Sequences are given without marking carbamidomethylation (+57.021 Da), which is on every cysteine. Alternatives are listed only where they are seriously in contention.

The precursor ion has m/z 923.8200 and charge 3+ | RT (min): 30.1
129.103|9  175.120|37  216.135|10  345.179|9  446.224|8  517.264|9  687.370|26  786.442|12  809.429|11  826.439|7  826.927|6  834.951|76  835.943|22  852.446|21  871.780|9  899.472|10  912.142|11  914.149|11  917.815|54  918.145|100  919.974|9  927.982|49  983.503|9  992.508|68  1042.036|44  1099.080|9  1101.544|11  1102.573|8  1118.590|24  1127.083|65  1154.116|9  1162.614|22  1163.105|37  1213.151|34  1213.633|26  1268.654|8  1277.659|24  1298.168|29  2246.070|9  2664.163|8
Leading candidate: SKETAGLVEGEPTGAGGGSLSASRAPARR
Confidence: 90%
Next best: none close
Chemical formula: C113H193N39O42
Theoretical neutral mass: 2768.4165 Da
Cleavages seen: 10 of 28
Species: Homo sapiens
Order not fixed by the main ion series: S1-K2, G6-L7, P12-R28
Peak labels:
175.120	y1
216.135	b2
345.179	b3
446.224	b4
517.264	b5
687.370	b7
786.442	b8
826.439	y18-NH3 2+
834.951	y18 2+
899.472	y19 2+
917.815	prec-H2O 3+
918.145	prec-NH3 3+
927.982	y20 2+
983.503	y21-H2O 2+
992.508	y21 2+
1042.036	y22 2+
1101.544	b11
1118.590	y24-NH3 2+
1127.083	y24 2+
1162.614	y25 2+
1213.151	y26 2+
1268.654	y27-H2O 2+
1277.659	y27 2+
1298.168	b28 2+

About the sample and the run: Biological source: Homo sapiens. The protein sample was treated with trypsin for digestion. Which fragmentation method? HCD.